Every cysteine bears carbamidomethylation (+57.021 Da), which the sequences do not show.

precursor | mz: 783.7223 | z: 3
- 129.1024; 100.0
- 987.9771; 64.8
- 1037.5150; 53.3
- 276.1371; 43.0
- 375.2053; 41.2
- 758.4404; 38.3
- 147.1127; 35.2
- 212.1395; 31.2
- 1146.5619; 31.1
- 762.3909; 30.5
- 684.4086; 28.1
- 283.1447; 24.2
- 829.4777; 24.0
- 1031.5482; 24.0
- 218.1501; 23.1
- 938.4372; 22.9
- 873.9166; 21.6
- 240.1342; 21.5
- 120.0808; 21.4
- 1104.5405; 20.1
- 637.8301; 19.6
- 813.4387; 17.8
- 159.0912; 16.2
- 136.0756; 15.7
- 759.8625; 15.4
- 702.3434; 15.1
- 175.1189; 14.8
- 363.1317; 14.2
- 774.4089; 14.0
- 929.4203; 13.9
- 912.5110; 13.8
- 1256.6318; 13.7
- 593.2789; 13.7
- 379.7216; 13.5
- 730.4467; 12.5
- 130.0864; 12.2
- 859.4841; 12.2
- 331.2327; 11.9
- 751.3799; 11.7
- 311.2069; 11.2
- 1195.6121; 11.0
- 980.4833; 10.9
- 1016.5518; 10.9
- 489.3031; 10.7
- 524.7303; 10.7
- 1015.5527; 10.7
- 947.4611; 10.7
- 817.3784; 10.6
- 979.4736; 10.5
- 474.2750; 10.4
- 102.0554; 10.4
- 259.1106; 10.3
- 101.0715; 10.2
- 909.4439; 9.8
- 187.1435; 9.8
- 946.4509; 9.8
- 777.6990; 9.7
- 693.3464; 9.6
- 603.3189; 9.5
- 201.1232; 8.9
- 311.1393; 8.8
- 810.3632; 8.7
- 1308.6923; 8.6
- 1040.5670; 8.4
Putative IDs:
- M(+15.99)KVVELDDEKDGDEIQSALAK 99%
Calculated monoisotopic mass: 2348.1417 Da
Precursor error: +1.4 ppm
Matched intensity: 65%
Backbone bonds with an ion: 16 of 20
Protein: Glutaredoxin domain-containing protein (Mp_5g00480, A0AAF6BDG7)
Neutral mass: 2348.145 Da
Order not shown by the fragments: M1-K2, G12-D13, I15-Q16, S17-A18
Labelled peaks:
101.07 imm. Q
102.06 imm. E
129.10 y_1-18
130.09 y_1-17
147.11 y_1
201.12 y_2-17
212.14 b_2-64
218.15 y_2
259.11 b_2-17
276.14 b_2
311.21 b_3-64
331.23 y_3
375.21 b_3
474.28 b_4
489.30 y_5
603.32 b_5
637.83 y_12^2
693.35 y_13-18^2
702.34 y_13^2
730.45 y_7
759.86 y_14^2
762.39 p-64^3
810.36 b_14^2
817.38 y_15^2
859.48 y_8
873.92 y_16^2
929.42 b_8-17
938.44 y_17^2
946.45 b_8
947.46 b_8 13C
979.47 y_18-17^2
987.98 y_18^2
1031.55 y_10
1037.52 y_19^2
1146.56 y_11
1256.63 y_12-18

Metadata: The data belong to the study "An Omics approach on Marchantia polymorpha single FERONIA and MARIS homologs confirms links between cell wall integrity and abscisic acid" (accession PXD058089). Source species: Marchantia polymorpha. Experimental condition: run type: fraction series; material: thallus with rhizoids; pooled conditions: Tak-1, Tak-2, Mpfer-1, Mpmri-1; extract: strong cation exchange fractionation; fraction: SCX fraction 7. Protein cleavage by trypsin. How were the spectra acquired? On Q Exactive Plus, using HCD.